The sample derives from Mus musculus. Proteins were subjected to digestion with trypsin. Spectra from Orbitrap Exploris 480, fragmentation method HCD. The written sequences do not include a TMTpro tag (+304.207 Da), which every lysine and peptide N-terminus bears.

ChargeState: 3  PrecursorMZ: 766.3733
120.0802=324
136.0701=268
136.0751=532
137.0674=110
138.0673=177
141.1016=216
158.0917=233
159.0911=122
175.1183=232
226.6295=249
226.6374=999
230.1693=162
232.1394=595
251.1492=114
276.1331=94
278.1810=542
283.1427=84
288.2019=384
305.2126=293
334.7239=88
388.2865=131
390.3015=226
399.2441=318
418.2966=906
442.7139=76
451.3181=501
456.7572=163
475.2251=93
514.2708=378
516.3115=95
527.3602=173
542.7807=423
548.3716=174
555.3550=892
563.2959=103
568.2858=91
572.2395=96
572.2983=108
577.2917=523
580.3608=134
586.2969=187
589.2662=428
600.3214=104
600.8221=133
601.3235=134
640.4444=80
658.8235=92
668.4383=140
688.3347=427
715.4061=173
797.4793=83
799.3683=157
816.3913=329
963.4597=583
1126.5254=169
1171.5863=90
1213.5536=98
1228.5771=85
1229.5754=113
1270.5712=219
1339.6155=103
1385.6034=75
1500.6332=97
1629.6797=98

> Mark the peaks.
Imm-F 120.08
Imm-Y 136.08
y1-NH3 158.09
y1 175.12
y2 232.14
internal HI 251.15
internal FQ 276.13
b2++ 278.18
tag ion 305.21
b3++ 334.72
a1 390.30
b4++ 399.24
b1 418.30
b5++ 456.76
y4 475.23
b6++ 514.27
a2 527.36
b7++ 542.78
b2 555.36
y5-NH3 572.24
b8-H2O++ 577.29
b8++ 586.30
y5 589.27
a3 640.44
b9-H2O++ 658.82
b3 668.44
y6 688.33
b4 797.48
y7-NH3 799.37
y7 816.39
y8 963.46
y9 1126.53
b8 1171.59
y10 1213.55
y11 1270.57
y12 1385.60
y13 1500.63
y14 1629.68

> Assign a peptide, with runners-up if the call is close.
1. IHIEDDGSYFQVNQDGR | 0.99

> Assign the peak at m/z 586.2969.
Assignment for m/z 586.2969: b8++, i.e. the first 8 residues (IHIEDDGS), charge 2+.

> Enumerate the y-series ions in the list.
y1, y2, y4, y5, y6, y7, y8, y9, y10, y11, y12, y13 and y14.